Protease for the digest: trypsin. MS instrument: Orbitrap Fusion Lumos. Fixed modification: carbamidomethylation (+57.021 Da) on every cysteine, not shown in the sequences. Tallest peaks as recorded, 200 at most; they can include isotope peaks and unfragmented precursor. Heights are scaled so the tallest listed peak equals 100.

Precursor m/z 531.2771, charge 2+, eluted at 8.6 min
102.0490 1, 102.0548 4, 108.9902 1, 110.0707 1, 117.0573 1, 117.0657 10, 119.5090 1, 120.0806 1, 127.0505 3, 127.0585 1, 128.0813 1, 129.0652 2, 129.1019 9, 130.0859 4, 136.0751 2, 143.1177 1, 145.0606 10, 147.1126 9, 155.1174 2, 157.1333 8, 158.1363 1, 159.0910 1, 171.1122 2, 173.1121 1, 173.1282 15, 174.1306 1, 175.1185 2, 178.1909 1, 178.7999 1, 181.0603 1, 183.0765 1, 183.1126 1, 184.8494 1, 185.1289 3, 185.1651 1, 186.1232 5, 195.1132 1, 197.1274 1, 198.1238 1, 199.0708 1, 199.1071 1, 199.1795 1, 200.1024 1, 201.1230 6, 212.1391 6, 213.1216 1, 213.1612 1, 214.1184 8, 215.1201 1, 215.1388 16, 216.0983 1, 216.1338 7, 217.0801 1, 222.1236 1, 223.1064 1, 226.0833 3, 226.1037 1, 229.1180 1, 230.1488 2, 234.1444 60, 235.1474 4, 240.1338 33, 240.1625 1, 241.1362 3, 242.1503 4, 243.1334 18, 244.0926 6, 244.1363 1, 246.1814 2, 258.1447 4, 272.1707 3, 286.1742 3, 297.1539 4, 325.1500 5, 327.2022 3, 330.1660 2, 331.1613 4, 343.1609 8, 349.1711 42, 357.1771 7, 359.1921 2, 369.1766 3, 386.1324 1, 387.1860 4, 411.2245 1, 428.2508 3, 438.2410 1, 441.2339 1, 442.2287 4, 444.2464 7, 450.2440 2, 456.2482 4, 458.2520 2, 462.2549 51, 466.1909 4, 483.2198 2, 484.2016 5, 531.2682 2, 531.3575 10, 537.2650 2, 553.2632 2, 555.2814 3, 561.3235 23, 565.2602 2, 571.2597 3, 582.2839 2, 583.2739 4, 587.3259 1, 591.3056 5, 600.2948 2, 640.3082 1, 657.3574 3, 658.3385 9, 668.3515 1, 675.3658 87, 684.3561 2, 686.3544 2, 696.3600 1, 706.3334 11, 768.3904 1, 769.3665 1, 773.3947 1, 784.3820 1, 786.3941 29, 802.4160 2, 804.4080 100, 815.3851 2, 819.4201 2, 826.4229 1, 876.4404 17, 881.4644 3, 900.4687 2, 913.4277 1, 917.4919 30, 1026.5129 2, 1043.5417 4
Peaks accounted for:
147.1126,y1 +K
234.1444,y2 +S
349.1711,y3 +D
462.2549,y4 +L
561.3235,y5 +V
675.3658,y6 +N
804.4080,y7 +E
917.4919,y8 +L
145.0606,b2 +GS
258.1447,b3 +L
387.1860,b4 +E
600.2948,b6 +NV
129.1019,y1-18
130.0859,y1-17
216.1338,y2-18
331.1613,y3-18
444.2464,y4-18
657.3574,y6-18
658.3385,y6-17
786.3941,y7-18
900.4687,y8-17
450.2440,y8-18(2+)
127.0505,b2-18
240.1338,b3-18
369.1766,b4-18
483.2198,b5-18
484.2016,b5-17
582.2839,b6-18
583.2739,b6-17
696.3600,b7-17
117.0657,a2
230.1488,a3
359.1921,a4
173.1282,int(SL-28)
183.1126,int(SL-18)
185.1651,int(VL-28)
186.1232,int(NV-28)
201.1230,int(SL)
213.1612,int(VL)
214.1184,int(NV)
215.1388,int(LE-28)
216.0983,int(EN-28)
226.0833,int(EN-18)
229.1180,int(LD)
243.1334,int(LE)
244.0926,int(EN)
325.1500,int(ENV-18)
327.2022,int(NVL)
330.1660,int(SLE)
343.1609,int(ENV)
357.1771,int(LEN)
442.2287,int(NVLD)
102.0548,E immonium
174.1306,int(SL-28) M+1
215.1201,int(NV) M+1
235.1474,y2 M+1
241.1362,b3-18 M+1
244.1363,int(LE) M+1
ID: GSLENVLDSK (prob. 99%)
Modifications: none; Elemental formula: C44H76N12O18; Monoisotopic mass: 1060.5401 Da; Precursor mass error: -0.4 ppm; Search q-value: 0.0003; Observed mass: 1060.540 Da